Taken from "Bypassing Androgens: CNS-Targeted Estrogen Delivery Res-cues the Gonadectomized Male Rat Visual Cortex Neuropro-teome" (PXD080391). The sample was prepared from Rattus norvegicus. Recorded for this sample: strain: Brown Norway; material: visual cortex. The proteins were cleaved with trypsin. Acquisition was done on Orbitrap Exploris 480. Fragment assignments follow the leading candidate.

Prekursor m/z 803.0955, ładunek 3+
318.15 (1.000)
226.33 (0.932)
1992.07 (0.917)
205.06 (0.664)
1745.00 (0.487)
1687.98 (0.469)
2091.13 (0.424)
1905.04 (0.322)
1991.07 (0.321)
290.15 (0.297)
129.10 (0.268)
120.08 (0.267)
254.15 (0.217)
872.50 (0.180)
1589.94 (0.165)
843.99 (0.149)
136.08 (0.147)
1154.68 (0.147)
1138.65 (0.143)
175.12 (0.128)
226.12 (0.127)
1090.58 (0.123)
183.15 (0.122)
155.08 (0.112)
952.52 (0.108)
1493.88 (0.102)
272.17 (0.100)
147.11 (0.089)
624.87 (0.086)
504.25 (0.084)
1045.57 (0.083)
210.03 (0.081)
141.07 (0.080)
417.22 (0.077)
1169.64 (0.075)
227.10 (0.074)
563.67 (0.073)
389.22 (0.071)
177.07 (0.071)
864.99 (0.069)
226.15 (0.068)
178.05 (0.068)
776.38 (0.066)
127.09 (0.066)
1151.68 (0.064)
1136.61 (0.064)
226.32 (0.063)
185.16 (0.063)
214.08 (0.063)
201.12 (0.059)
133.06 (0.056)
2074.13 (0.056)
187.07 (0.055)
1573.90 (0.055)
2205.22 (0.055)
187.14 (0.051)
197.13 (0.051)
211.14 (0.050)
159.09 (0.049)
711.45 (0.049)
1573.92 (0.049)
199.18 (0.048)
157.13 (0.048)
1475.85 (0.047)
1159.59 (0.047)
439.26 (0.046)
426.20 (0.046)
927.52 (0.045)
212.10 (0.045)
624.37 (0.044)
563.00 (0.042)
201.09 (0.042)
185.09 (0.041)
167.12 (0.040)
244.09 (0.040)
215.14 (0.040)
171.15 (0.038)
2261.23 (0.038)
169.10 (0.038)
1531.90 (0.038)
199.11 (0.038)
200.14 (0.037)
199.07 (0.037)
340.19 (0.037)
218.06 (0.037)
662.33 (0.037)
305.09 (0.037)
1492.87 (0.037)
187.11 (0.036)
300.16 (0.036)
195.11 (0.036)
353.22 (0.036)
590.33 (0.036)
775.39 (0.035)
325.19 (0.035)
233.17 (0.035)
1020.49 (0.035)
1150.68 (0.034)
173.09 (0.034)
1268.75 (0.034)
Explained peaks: y(1) (175.12); y(2) (272.17); y(10) (1154.68); y(13) (1492.87); y(14) (1589.94); y(15) 2+ (843.99); y(16) 2+ (872.50); y(17) 2+ (952.52); y(18) (1991.07); y(19) 2+ (1045.57); b(2) (205.06); b(3) (318.15); b(4) (417.22); b(5) (504.25); y(8)-NH3 (927.52); y(13)-NH3 (1475.85); b(2)-CH4SO (141.07); b(3)-CH4SO (254.15); b(4)-CH4SO (353.22); a(2) (177.07); a(3) (290.15); a(4) (389.22); SC(+57.02)G internal (305.09); immonium F (120.08)
First choice: M(+15.99)GLVSC(+57.02)GPPPQLPLAQIFGRPR
Conf.: 99%
PTMs: oxidation on M1 and carbamidomethylation on C6 | Elemental formula: C107H175N31O28S2 | Matched intensity: 36% | Source protein: Brevican core protein (Bcan, P55068) | Protein positions: 786-807 | Species: Rattus norvegicus | Neutral mass: 2406.265 Da